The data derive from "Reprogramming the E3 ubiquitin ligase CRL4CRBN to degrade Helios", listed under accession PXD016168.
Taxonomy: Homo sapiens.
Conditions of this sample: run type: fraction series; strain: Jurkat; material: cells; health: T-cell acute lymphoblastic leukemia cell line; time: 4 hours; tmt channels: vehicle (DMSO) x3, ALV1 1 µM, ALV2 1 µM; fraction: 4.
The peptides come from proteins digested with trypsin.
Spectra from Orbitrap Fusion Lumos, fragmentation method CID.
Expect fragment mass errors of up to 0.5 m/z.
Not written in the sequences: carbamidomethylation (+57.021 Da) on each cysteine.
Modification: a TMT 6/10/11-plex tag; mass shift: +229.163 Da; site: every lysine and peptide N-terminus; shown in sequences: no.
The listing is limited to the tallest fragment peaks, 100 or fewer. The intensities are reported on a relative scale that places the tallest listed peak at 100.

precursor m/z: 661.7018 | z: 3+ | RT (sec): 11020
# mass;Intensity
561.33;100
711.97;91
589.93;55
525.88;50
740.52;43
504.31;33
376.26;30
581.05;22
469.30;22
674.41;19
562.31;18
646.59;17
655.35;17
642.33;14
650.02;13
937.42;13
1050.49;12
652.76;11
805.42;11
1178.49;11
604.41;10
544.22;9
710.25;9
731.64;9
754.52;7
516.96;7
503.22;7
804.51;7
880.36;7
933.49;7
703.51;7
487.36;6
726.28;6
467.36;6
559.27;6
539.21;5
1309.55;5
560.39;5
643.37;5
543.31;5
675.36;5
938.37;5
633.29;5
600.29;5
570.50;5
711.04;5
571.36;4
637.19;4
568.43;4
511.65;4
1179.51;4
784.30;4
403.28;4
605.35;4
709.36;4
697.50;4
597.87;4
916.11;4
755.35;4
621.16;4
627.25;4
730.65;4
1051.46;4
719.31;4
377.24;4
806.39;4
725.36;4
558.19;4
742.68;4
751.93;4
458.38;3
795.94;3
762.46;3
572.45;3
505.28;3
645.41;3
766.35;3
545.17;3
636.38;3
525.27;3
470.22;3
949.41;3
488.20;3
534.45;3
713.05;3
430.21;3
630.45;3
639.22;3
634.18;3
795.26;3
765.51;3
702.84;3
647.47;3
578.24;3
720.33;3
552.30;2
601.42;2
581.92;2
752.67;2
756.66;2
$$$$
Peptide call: AFNFGNGLQMLGQK
Confidence in the match: 0.99
Calculated monoisotopic mass: 1982.0813 Da
Mass error: +1.1 ppm
Cleavages seen: 10 of 13
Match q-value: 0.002
Protein's organism: Homo sapiens
Residues the ladder does not order: A1-F4
Marked peaks:
y1: 376.26
y2: 504.31
y3: 561.33
y4: 674.41
y5: 805.42
y6: 933.49
y8^2+: 552.30
b4: 709.36
b5: 766.35
b6: 880.36
b7: 937.42
b7^2+: 469.30
b8: 1050.49
b8^2+: 525.88
b9: 1178.49
b9^2+: 589.93
b10: 1309.55
b10^2+: 655.35
b11^2+: 711.97
b12^2+: 740.52
b2-H2O: 430.21
b9-H2O^2+: 581.05
b10-H2O^2+: 646.59
b12-H2O^2+: 731.64
b3-H2O or y3-NH3: 544.22
y1 13C: 377.24
y2 13C: 505.28
y4 13C: 675.36
y5 13C: 806.39
b7 13C: 938.37
b8 13C: 1051.46
b9 13C: 1179.51